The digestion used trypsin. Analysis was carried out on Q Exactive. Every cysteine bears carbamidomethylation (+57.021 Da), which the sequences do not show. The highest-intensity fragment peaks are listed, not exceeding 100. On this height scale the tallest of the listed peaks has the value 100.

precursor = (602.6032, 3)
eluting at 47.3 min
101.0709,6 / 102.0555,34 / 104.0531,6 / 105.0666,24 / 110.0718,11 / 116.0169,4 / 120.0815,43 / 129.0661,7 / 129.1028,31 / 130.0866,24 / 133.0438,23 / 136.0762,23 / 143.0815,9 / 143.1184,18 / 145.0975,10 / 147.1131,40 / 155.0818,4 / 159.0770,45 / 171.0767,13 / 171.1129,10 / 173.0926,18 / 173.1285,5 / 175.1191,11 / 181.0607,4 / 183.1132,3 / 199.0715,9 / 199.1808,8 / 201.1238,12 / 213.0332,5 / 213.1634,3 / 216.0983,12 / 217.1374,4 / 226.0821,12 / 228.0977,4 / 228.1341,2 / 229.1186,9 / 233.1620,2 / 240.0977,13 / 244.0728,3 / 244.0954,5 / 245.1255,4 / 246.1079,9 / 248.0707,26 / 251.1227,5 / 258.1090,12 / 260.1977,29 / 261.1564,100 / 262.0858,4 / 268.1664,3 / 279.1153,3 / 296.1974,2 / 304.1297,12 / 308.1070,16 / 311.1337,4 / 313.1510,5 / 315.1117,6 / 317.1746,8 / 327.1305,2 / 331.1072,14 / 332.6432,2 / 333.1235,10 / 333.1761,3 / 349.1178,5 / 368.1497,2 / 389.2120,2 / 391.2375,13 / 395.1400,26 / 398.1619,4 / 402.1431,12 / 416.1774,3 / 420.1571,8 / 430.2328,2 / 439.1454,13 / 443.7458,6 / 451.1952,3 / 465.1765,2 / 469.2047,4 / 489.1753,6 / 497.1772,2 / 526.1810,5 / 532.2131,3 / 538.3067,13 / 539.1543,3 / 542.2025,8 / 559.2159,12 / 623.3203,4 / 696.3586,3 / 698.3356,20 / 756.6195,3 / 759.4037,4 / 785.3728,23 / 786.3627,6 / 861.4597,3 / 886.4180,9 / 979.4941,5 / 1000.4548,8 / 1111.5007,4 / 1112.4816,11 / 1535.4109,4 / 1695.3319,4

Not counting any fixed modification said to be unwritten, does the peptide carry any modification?
No modifications to list.

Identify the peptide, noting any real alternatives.
SASCTAVENTSCFMLK (confidence 99%)

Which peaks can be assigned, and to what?
* 102.06 = imm(E)
* 104.05 = imm(M)
* 120.08 = imm(F)
* 129.10 = y1-H2O
* 130.09 = y1-NH3
* 133.04 = imm(C(cam))
* 147.11 = y1
* 159.08 = b2
* 228.10 = b3-H2O
* 246.11 = b3
* 260.20 = y2
* 315.11 = int. CTA-H2O
* 331.11 = int. SCT-H2O
* 333.12 = int. CTA
* 349.12 = int. SCT
* 391.24 = y3
* 395.14 = int. SCF
* 420.16 = int. ASCT
* 439.15 = int. CFM
* 489.18 = b5-H2O
* 526.18 = int. SCFM
* 538.31 = y4
* 698.34 = y5
* 785.37 = y6
* 886.42 = y7
* 1000.45 = y8
* 1111.50 = y9-H2O
* 1112.48 = y9-NH3

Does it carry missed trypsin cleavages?
No, none.

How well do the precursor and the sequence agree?
Calculated m/z: 602.6004; error: +4.6 ppm.

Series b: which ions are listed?
b2 and b3.